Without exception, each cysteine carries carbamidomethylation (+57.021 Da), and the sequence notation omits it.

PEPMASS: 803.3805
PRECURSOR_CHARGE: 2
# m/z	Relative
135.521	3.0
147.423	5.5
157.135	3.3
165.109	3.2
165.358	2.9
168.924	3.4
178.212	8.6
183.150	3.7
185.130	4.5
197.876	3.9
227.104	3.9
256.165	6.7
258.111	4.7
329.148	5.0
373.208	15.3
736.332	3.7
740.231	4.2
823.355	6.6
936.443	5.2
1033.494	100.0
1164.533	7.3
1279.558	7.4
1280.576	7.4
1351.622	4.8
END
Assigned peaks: 157.135 [a2], 185.130 [b2], 256.165 [b3], 258.111 [int AAD], 329.148 [int AAAD], 736.332 [y6], 823.355 [y7], 936.443 [y8], 1033.494 [y9], 1164.533 [y10], 1279.558 [y11]
Match: LAAADMPLSAACVCR
ID confidence: 0.99
Other contenders: none found
Modifications: only the fixed ones; Chemical formula: C65H112N20O21S3; Calculated monoisotopic mass: 1604.7473 Da; Explained intensity: 69%; Backbone bonds with an ion: 8 of 14; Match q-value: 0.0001; Organism: Trichoplusia ni; Neutral mass: 1604.746 Da; Residues the ladder does not order: L1-A2, A10-R15

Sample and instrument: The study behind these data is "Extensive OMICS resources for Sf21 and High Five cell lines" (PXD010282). The study covers Spodoptera frugiperda and Trichoplusia ni. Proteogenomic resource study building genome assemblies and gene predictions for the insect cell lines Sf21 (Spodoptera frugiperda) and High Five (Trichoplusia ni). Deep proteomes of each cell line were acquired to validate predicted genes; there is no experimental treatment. Experimental condition: strain: High Five; material: cells; extract: tryptic peptides, high pH reversed-phase prefractionated; method: MaxQuant Andromeda peak list, HCD FTMS. Proteolysis was carried out with trypsin. These are deconvoluted peaks, so an ion of higher charge, the precursor included, can appear at its 1+ m/z.